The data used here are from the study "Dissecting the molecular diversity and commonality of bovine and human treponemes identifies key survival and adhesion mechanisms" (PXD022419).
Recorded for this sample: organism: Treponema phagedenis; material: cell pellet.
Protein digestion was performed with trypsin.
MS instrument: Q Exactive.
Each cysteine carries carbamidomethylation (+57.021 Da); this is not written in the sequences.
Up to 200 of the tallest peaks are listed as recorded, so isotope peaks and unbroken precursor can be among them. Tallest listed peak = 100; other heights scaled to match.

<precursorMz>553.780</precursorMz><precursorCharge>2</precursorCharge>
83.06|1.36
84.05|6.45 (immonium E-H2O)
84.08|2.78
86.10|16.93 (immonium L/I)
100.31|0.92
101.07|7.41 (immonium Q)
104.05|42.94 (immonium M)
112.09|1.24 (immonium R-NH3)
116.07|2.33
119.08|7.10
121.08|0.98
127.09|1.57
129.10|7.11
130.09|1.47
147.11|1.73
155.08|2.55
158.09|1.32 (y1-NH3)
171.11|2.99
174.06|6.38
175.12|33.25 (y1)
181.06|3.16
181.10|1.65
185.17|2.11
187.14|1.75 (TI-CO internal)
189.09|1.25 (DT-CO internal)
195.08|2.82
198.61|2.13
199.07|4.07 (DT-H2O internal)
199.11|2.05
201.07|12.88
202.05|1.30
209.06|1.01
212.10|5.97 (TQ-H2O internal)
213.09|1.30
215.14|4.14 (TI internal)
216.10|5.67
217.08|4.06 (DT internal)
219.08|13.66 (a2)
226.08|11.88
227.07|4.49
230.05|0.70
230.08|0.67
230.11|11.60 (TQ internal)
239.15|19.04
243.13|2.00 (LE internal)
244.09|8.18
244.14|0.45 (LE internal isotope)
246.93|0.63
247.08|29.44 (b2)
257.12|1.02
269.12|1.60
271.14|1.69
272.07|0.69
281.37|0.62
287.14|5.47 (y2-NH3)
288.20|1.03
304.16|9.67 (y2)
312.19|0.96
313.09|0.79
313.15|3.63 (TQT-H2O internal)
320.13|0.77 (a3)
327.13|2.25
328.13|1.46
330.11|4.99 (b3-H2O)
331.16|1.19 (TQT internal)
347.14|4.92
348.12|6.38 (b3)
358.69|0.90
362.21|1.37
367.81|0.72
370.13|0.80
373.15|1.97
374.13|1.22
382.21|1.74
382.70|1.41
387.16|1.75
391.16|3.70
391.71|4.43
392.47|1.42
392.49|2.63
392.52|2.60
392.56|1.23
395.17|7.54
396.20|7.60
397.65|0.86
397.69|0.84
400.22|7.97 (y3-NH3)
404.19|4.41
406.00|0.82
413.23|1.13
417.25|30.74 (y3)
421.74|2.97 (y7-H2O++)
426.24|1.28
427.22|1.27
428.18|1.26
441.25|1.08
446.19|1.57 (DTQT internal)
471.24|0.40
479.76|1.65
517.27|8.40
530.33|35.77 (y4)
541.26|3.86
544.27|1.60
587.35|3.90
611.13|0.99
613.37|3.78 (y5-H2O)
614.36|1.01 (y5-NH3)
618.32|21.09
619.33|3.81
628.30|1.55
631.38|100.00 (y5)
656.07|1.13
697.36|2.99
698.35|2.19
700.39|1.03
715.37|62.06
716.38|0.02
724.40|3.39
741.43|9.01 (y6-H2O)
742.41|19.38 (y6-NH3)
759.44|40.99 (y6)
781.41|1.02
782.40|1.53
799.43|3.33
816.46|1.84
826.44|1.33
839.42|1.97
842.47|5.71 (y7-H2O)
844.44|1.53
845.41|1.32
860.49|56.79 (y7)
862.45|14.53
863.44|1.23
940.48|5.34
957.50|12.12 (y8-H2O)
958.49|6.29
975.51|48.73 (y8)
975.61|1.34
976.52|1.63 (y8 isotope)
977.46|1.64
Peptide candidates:
1. MDTQTILER [99%]
Modified residues: none | Share of listed intensity explained: 63% | Precursor neutral mass: 1105.545 Da | Residues whose order the peaks leave open: none
Likely interfering peptide: QDFPTINDR (2+), giving 244.09 -> b2, 391.16 -> b3, 404.19 -> y3, 517.27 -> y4, 618.32 -> y5, 715.37 -> y6, 862.45 -> y7